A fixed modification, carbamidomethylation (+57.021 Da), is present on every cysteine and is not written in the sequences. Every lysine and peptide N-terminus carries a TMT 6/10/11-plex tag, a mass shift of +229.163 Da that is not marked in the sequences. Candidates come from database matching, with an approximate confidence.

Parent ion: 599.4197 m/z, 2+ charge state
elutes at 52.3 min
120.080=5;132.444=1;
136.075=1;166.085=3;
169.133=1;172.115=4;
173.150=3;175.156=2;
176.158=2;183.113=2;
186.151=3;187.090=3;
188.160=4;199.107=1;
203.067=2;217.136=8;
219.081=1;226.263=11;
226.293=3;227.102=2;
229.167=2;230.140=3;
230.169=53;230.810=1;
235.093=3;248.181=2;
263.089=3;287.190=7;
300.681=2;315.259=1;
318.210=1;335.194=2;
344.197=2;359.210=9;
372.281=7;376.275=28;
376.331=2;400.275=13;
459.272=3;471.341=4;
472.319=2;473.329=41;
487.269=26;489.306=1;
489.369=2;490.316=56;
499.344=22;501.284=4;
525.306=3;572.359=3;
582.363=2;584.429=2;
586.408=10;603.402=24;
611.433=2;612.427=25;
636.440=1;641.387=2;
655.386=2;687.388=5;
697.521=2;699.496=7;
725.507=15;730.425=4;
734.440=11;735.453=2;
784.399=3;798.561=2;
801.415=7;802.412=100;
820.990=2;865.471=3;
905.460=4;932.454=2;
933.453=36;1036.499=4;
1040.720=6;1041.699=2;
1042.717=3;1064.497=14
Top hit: GLVLLPK
Confidence in the match: 0.99
Modified residues: only the fixed ones; Formula: C52[13C]8H106N10[15N]2O12; Monoisotopic mass: 1196.8262 Da; Precursor mass error: -1.1 ppm; Explained intensity: 35%; Bonds covered: 6 of 6; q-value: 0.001; Protein match: Coronin-7 (CORO7, P57737); Location: 781-787; Precursor neutral mass: 1196.825 Da; Stretches of unproven order: none
Identified fragments: {"376.275": "y1", "473.329": "y2", "586.408": "y3", "699.496": "y4", "798.561": "y5", "287.190": "b1", "400.275": "b2", "499.344": "b3", "612.427": "b4", "725.507": "b5", "372.281": "a2", "471.341": "a3", "584.429": "a4", "230.169": "intact tag"}

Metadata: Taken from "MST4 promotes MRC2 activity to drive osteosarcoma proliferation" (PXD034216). Source species: Homo sapiens. The sample: strain: SaOS-2; material: osteosarcoma cells; tmt mix: MST4 overexpression and empty vector control, three replicates each. The digestion used trypsin. Instrument and fragmentation method: Orbitrap Fusion, HCD.